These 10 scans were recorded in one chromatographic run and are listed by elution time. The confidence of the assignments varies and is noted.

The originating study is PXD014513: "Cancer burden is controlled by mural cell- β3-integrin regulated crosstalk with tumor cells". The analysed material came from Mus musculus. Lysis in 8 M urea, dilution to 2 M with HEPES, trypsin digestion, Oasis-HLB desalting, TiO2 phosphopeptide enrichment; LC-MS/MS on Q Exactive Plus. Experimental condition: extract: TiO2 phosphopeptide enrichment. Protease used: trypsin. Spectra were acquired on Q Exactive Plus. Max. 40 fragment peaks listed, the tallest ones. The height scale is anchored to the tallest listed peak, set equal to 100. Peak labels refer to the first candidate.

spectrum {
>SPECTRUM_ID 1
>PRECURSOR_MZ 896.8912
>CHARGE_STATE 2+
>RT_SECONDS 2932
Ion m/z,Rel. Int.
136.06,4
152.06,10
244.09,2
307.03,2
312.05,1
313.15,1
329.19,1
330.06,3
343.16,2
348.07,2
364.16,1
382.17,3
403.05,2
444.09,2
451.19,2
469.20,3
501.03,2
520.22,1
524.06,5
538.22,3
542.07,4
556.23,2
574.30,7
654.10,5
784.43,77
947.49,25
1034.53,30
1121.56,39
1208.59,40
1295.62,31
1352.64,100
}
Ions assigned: 1352.64 y14, 784.43 y8, 1208.59 y12, 1121.56 y11, 1295.62 y13, 1034.53 y10, 947.49 y9, 574.30 y6, 343.16 b4-98, 244.09 b3-98, 329.19 y3, 313.15 internal SAGP
Best candidate: SS[+79.9663]SVGSSSSYPISSAGPR (weak); or SSS[+79.9663]VGSSSSYPISSAGPR (very weak); or S[+79.9663]SSVGSSSSYPISSAGPR (very weak)
The doubt is over which residue is modified.
Protein match: Plectin (Plec, Q9QXS1)
Residues: 4391-4408

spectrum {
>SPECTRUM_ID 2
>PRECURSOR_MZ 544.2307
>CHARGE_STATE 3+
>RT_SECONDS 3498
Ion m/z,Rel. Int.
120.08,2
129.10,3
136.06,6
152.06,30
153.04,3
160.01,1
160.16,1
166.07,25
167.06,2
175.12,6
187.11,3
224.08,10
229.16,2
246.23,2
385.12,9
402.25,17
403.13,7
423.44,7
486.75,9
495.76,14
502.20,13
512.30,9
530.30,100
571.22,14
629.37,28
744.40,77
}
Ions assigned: 530.30 y4, 744.40 y6, 629.37 y5, 402.25 y3, 502.20 b5-98, 403.13 b4-98, 175.12 y1, 187.11 internal VS
Best candidate: S[+79.9663]MSDVSAEDVQNLR (weak); or SMS[+79.9663]DVSAEDVQNLR (weak)
The doubt is over which residue is modified.
Protein match: LIM domain only 7 (Lmo7, A0AAQ4VMW3)
Residues: 652-665

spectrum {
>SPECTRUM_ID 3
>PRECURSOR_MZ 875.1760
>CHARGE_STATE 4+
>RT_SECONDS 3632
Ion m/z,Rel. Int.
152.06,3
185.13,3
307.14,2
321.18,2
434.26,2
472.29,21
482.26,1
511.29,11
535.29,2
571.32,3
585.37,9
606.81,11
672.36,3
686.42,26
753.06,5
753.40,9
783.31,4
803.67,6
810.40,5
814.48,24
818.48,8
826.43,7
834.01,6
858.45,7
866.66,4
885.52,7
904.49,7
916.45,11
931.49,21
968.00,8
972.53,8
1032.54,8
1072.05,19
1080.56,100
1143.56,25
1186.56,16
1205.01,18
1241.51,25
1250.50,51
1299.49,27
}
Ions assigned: 1080.56 y21(2+), 686.42 y6, 1241.51 b11, 814.48 y7, 472.29 y4, 1072.05 y21-17(2+), 511.29 b5-98, 916.45 b8, 753.40 y22(3+) M+1, 585.37 y5, 818.48 b8-98, 968.00 y19(2+), 885.52 y8, 753.06 y22(3+), 535.29 y10-18(2+), 434.26 y8-18(2+)
Best candidate: AKVET[+79.9663]PPLSAS[+79.9663]PPQQRPPGPGTGDSAQTLPSLR (weak); or AKVET[+79.9663]PPLS[+79.9663]ASPPQQRPPGPGTGDSAQTLPSLR (very weak)
The doubt is over which residue is modified.
Protein match: TSC22 domain family protein 4 (Tsc22d4, Q9EQN3)
Residues: 179-211

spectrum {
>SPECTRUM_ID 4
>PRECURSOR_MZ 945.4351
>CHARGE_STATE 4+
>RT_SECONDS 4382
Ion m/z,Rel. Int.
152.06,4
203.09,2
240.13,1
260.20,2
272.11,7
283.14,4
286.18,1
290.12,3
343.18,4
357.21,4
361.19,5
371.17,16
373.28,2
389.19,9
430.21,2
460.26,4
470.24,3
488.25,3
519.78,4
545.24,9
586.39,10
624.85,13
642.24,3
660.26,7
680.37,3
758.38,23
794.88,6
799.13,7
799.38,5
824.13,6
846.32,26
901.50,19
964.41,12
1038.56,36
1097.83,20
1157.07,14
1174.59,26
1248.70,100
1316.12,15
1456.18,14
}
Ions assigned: 1248.70 y12, 1038.56 y10, 1174.59 y22-98(2+), 1097.83 y30(3+), 901.50 y9, 371.17 b4-18, 1456.18 y27-98(2+), 624.85 y12(2+), 586.39 y6, 389.19 b4, 545.24 internal PGQFD, 272.11 b3-18, 361.19 a4, 283.14 internal PGQ, 460.26 a5, 519.78 y10(2+), 357.21 internal ASVV, 488.25 b5, 470.24 b5-18, 290.12 b3, 430.21 internal PGQF, 203.09 b2, 373.28 y3, 260.20 y2, 286.18 internal SVV
Best candidate: MASVVPGQFDDADSS[+79.9663]DSENKELQPIHAEDGGVLLK (very weak); or MASVVPGQFDDADSSDS[+79.9663]ENKELQPIHAEDGGVLLK (very weak); or MASVVPGQFDDADS[+79.9663]SDSENKELQPIHAEDGGVLLK (very weak)
The doubt is over which residue is modified.
Protein match: Serine/threonine-protein kinase RIO1 (Riok1, Q922Q2)
Residues: 8-42

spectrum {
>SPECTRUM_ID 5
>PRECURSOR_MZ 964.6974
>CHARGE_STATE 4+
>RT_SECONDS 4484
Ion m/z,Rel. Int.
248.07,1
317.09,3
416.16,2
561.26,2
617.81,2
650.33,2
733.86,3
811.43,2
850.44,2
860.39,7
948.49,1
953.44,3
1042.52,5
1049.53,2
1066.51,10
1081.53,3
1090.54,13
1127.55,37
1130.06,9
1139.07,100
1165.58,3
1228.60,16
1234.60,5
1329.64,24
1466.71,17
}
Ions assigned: 1139.07 y21(2+), 1127.55 y10, 1329.64 y12, 1466.71 y13, 1228.60 y11, 1090.54 y20(2+), 1130.06 y21-18(2+), 860.39 y7, 1081.53 y20-18(2+), 733.86 y13(2+), 317.09 b3-98, 416.16 b4-98, 248.07 b2
Best candidate: SC[+57.0215]S[+79.9663]VTDTVAEQAHLPPPSVAYVHTTPGLPSGWEER (weak); or SC[+57.0215]SVTDT[+79.9663]VAEQAHLPPPSVAYVHTTPGLPSGWEER (very weak); or SC[+57.0215]SVT[+79.9663]DTVAEQAHLPPPSVAYVHTTPGLPSGWEER (very weak); or S[+79.9663]C[+57.0215]SVTDTVAEQAHLPPPSVAYVHTTPGLPSGWEER (very weak)
The doubt is over which residue is modified.

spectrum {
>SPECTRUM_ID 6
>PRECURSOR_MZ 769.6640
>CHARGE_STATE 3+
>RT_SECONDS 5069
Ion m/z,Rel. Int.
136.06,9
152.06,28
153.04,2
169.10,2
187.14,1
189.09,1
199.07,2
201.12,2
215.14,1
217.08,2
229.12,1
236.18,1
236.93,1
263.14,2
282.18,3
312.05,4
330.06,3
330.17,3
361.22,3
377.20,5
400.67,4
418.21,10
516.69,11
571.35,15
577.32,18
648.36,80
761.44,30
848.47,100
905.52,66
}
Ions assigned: 848.47 y8, 648.36 y6, 761.44 y7, 577.32 y5, 377.20 y3, 330.17 internal SEL, 217.08 internal SE, 201.12 internal LS, 199.07 internal SE-18, 189.09 internal SE-28, 215.14 internal LT, 187.14 internal LT-28
Best candidate: GS[+79.9663]PTGSS[+79.9663]PNNASELSLASLTEK (very weak); or GSPTGS[+79.9663]S[+79.9663]PNNASELSLASLTEK (very weak); or GS[+79.9663]PTGS[+79.9663]SPNNASELSLASLTEK (very weak)
The doubt is over which residue is modified.

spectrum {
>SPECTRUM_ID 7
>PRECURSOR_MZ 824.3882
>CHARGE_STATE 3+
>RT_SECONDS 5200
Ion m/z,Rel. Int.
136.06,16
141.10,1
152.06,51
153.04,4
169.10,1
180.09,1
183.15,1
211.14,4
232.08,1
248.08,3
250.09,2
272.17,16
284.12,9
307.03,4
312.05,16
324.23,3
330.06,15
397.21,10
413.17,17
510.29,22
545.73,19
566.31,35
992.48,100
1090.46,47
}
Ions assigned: 992.48 y9-98, 1090.46 y9, 566.31 y5-98, 510.29 b5, 545.73 y9(2+), 413.17 internal PGEE, 272.17 y2, 397.21 b4, 284.12 b3, 211.14 internal PL, 324.23 internal PLI, 183.15 internal PL-28, 169.10 internal PA, 141.10 internal PA-28
Best candidate: ADPLILQAFPGEEPAEEPQS[+79.9663]PR (strong)
Mods: phosphorylation on S20
Intensity explained: 71%
Protein match: Rho GTPase-activating protein 11A (Arhgap11a, Q80Y19)
Residues: 689-710

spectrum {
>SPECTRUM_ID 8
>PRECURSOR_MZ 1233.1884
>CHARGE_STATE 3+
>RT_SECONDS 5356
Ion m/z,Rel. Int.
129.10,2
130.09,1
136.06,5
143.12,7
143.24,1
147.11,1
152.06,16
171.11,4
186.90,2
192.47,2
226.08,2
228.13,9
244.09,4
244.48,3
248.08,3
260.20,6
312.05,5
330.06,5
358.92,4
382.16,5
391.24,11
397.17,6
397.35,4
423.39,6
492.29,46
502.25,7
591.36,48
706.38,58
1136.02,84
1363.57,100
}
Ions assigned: 1363.57 b25(2+), 1136.02 y21-98(2+), 706.38 y6, 591.36 y5, 492.29 y4, 391.24 y3, 228.13 internal IN, 143.12 a2, 260.20 y2, 244.09 internal NE, 171.11 b2, 226.08 internal NE-18, 129.10 y1-18, 130.09 y1-17, 147.11 y1
Best candidate: GIINEDDDNDDIMLAADHDLGDDENS[+79.9663]VDVTMLK (strong)
Mods: phosphorylation on S26
Intensity explained: 84%
Protein match: WD repeat and HMG-box DNA-binding protein 1 (Wdhd1, P59328)
Residues: 352-384

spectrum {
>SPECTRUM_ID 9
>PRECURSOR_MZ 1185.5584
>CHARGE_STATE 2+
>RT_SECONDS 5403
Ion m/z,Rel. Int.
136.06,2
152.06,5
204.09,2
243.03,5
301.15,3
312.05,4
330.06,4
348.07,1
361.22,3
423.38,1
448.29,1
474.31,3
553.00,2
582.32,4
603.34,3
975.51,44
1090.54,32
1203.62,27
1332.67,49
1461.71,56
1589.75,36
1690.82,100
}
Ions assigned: 1690.82 y15, 1461.71 y13, 1332.67 y12, 975.51 y9, 1589.75 y14, 1090.54 y10, 1203.62 y11, 582.32 b6-98, 361.22 y3, 603.34 y5, 301.15 b3, 474.31 y4
Best candidate: SVNVS[+79.9663]LTQEELDSGLDELSVR (strong); or S[+79.9663]VNVSLTQEELDSGLDELSVR (very weak)
The doubt is over which residue is modified.
Mods: phosphorylation on S5
Intensity explained: 93%
Protein match: PALM2-AKAP2 fusion protein (Pakap, O54931)
Residues: 678-698

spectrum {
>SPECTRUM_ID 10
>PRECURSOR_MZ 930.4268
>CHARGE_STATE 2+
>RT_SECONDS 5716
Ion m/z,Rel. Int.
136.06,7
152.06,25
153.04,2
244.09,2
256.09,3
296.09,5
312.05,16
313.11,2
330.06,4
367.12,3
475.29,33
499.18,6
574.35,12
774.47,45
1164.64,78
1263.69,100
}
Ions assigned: 1263.69 y11, 1164.64 y10, 774.47 y7, 475.29 y4, 574.35 y5, 499.18 b5-98, 313.11 b3-98, 244.09 b2
Best candidate: DQS[+79.9663]GEVDFQSLVSQLK (strong)
Mods: phosphorylation on S3
Intensity explained: 81%
Protein match: Phosphorylase b kinase regulatory subunit alpha, skeletal muscle isoform (Phka1, P18826)
Residues: 757-772